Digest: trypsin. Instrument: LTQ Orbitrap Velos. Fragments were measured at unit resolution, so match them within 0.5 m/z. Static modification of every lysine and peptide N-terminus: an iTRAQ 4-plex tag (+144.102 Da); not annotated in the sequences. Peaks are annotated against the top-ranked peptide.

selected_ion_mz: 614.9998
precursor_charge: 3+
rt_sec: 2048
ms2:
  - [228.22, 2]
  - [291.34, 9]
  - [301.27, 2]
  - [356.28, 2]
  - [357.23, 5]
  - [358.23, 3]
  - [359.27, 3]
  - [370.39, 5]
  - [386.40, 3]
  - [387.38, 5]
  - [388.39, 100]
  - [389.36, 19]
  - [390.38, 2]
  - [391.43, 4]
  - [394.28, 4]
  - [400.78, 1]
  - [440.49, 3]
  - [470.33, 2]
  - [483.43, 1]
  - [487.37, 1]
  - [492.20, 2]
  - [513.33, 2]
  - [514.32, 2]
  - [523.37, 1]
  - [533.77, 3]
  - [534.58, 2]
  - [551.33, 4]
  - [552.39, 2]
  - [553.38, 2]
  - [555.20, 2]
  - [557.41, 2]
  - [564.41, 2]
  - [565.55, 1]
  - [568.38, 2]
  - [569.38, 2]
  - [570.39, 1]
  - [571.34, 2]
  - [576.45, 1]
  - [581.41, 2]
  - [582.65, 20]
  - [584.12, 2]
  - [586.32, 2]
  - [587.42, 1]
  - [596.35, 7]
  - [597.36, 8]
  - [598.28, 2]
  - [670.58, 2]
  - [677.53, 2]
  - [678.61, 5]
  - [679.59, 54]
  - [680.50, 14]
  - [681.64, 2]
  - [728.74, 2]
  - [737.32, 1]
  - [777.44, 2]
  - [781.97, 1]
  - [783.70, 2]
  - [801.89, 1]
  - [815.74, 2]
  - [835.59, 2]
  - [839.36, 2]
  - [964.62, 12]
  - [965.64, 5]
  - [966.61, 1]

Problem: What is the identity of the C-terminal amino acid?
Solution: Lysine, written K.

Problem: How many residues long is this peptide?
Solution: The peptide is 12 residues long.

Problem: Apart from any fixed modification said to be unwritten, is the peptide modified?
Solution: Yes, the following: phosphorylation on T10.

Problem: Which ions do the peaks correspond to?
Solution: 291.34 = y1, 388.39 = y2, 569.38 = y3, 440.49 = y6++, 564.41 = b2, 964.62 = b6, 370.39 = y2-H2O, 391.43 = y6-H3PO4++, 679.59 = b3 or b10-H3PO4++, 582.65 = precursor-H3PO4+++, 389.36 = y2 isotope, 965.64 = b6 isotope

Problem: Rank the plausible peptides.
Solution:
- KFDGVEGPRT[Phospho]PK, 95%

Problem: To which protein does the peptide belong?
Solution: La-related protein 1 (LARP1, Q6PKG0), residues 367 to 378.

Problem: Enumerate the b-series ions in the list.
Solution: b2 and b6.

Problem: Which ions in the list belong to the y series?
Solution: y1, y2, y3 and y6.

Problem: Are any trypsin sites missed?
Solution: Missed cleavages: 2; C-terminal to K1 and R9.